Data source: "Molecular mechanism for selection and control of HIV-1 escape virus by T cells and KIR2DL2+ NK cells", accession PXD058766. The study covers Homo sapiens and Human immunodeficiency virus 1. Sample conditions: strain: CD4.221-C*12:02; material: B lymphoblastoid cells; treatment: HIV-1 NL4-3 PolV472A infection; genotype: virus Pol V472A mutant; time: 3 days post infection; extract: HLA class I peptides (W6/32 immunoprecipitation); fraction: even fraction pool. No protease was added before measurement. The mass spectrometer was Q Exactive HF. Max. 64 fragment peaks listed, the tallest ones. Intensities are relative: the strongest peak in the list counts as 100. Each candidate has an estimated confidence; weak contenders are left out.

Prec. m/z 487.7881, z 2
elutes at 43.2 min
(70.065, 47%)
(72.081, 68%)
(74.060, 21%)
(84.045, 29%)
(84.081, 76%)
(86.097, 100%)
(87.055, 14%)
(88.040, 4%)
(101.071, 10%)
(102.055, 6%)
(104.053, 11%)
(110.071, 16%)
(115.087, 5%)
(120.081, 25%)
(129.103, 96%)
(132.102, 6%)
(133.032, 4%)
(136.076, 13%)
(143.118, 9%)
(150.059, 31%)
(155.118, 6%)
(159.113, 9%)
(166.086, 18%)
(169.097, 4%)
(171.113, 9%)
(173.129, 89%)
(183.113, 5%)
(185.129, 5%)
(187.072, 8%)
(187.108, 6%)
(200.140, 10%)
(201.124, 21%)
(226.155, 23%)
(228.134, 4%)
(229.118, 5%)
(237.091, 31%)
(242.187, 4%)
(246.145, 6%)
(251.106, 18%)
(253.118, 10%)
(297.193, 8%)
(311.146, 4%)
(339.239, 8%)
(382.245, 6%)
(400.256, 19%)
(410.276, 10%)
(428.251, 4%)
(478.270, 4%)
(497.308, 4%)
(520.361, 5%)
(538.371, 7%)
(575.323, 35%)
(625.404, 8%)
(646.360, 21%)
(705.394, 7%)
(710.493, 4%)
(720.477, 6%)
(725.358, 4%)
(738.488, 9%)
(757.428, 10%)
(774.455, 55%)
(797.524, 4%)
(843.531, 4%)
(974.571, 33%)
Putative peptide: SIKAPKISM [very high]
Elemental formula: C43H79N11O12S
Mass error: -1.4 ppm
Intensity explained: 60%
Bond coverage: 7 of 8
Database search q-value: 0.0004
Taxon: Homo sapiens
Measured neutral mass: 973.562 Da
Stretches of unproven order: S1-I2
Ion assignments: [(70.065, "imm P"), (84.081, "imm K-NH3"), (86.097, "imm L/I"), (104.053, "imm M"), (150.059, "y1"), (169.097, "int(AP)"), (173.129, "a2"), (183.113, "b2-H2O"), (200.140, "int(KA)"), (201.124, "b2"), (226.155, "int(PK)"), (237.091, "y2"), (242.187, "int(IK)"), (297.193, "int(KAP)"), (339.239, "int(PKI)"), (382.245, "b4-H2O"), (400.256, "b4"), (410.276, "int(IKAP)"), (478.270, "y4"), (497.308, "b5"), (575.323, "y5"), (625.404, "b6"), (646.360, "y6"), (710.493, "a7"), (720.477, "b7-H2O"), (738.488, "b7"), (757.428, "y7-NH3"), (774.455, "y7"), (974.571, "prec")]